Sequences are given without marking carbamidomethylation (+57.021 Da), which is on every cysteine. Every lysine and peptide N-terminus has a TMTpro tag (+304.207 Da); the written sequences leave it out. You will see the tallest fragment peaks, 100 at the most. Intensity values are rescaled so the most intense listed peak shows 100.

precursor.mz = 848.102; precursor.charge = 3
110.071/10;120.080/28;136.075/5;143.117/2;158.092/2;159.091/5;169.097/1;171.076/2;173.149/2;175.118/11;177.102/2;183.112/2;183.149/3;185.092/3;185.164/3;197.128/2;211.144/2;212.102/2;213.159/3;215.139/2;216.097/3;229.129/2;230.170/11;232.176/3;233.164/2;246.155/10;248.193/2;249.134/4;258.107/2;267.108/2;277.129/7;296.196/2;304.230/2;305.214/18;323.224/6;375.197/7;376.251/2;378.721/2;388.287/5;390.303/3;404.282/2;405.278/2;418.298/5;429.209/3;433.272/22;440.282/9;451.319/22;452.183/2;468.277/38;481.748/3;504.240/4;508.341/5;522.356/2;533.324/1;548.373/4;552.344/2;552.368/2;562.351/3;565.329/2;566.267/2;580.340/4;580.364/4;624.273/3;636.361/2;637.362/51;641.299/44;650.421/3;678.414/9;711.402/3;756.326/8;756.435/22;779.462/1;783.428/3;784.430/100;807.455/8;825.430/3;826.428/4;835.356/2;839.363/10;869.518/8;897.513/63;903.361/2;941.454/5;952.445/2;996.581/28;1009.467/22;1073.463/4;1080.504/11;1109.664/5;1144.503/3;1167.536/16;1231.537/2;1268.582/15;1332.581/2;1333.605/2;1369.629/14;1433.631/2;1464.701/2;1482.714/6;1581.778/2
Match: QFGFIVLTTSAGIM[Oxidation]DHEEAR (99%)
PTMs: oxidation on M14
Formula: C106[13C]7H177N27[15N]2O35S
Theoretical neutral mass: 2541.2858 Da
Source protein: Small ribosomal subunit protein uS8 (Rps15a, P62245)
Residues: 98-117
Organism: Mus musculus
Measured neutral mass: 2541.284 Da
Explained peaks: 784.430 b4, 897.513 b5, 637.362 b3, 641.299 y5, 120.080 immonium F, 996.581 b6, 433.272 b1, 756.435 a4, 1009.467 y9-CH4SO, 305.214 tag ion, 1167.536 y11-CH4SO, 1268.582 y12-CH4SO, 1369.629 y13-CH4SO, 1080.504 y10-CH4SO, 175.118 y1, 246.155 y2, 110.071 immonium H, 839.363 y7-CH4SO, 869.518 a5, 756.326 y6, 375.197 y3, 1482.714 y14-CH4SO, 1109.664 b7, 580.340 b2, 1073.463 y9, 504.240 y4, 185.164 internal IV-CO, 216.097 internal SAG, 1144.503 y10, 213.159 internal IV, 624.273 y5-NH3, 405.278 a1, 215.139 internal LT, 1581.778 y15-CH4SO, 197.128 internal LT-H2O, 267.108 internal HE, 1231.537 y11, 952.445 y8-CH4SO, 1332.581 y12, 229.129 y2-NH3, 158.092 y1-NH3, 1433.631 y13, 903.361 y7, 552.344 a2, 452.183 y7(2+)

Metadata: The specimen is from Mus musculus. Experimental condition: material: chondrocytes; extract: total protein (unenriched); fraction: 01. Digested with trypsin. Instrument for these spectra: Orbitrap Fusion Lumos.